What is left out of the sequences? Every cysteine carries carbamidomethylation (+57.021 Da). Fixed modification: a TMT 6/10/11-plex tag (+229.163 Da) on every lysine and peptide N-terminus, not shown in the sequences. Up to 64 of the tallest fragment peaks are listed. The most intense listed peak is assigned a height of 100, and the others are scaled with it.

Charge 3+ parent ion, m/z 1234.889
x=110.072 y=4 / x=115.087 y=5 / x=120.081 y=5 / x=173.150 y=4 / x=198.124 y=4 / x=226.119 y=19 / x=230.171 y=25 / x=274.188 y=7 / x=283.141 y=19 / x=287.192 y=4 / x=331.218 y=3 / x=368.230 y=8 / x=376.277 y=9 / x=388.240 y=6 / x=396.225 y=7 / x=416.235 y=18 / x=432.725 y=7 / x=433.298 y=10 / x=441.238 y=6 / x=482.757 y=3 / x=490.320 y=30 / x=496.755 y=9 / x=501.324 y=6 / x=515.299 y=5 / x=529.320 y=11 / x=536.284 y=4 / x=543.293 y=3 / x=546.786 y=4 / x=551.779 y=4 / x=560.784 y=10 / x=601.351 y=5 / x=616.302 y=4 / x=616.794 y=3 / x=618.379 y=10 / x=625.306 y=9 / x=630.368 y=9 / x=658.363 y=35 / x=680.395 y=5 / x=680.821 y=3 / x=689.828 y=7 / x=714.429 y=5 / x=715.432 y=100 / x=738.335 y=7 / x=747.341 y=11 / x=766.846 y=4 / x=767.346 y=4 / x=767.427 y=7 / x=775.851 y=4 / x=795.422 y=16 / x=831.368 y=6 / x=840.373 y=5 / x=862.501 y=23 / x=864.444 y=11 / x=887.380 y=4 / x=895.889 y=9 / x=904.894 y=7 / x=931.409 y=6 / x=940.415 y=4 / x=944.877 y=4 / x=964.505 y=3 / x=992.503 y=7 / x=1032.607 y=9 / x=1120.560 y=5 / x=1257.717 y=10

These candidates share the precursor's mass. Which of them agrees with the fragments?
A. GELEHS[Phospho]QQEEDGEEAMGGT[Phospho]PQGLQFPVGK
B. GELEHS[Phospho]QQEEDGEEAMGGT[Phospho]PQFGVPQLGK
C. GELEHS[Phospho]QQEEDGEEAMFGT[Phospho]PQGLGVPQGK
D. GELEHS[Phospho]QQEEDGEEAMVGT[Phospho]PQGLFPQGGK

Answer: D (GELEHS[Phospho]QQEEDGEEAMVGT[Phospho]PQGLFPQGGK). Matched b and y ions per candidate: 7 for A, 7 for B, 7 for C and 13 for D.

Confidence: almost certain
Marked peaks: 376.28: y1 +K, 433.30: y2 +G, 490.32: y3 +G, 618.38: y4 +Q, 715.43: y5 +P, 862.50: y6 +F, 1032.61: y8 +GL, 1257.72: y10 +PQ, 287.19: b1 +G, 416.24: b2 +E, 529.32: b3 +L, 658.36: b4 +E, 795.42: b5 +H, 601.35: y4-NH3, 864.44: b6-H3PO4, 432.73: b6-H3PO4^2, 992.50: b7-H3PO4, 496.76: b7-H3PO4^2, 1120.56: b8-H3PO4, 560.78: b8-H3PO4^2, 625.31: b9-H3PO4^2, 689.83: b10-H3PO4^2, 747.34: b11-H3PO4^2, 775.85: b12-H3PO4^2, 840.37: b13-H3PO4^2, 904.89: b14-H3PO4^2, 944.88: b14-H2O^2, 940.42: b15-H3PO4^2, 388.24: a2, 501.32: a3, 630.37: a4, 767.43: a5, 198.12: int PQ-CO, 226.12: int PQ, 283.14: int PQG, 396.23: int PQGL, 543.29: int PQGLF, 110.07: imm H, 120.08: imm F, 230.17: cleaved tag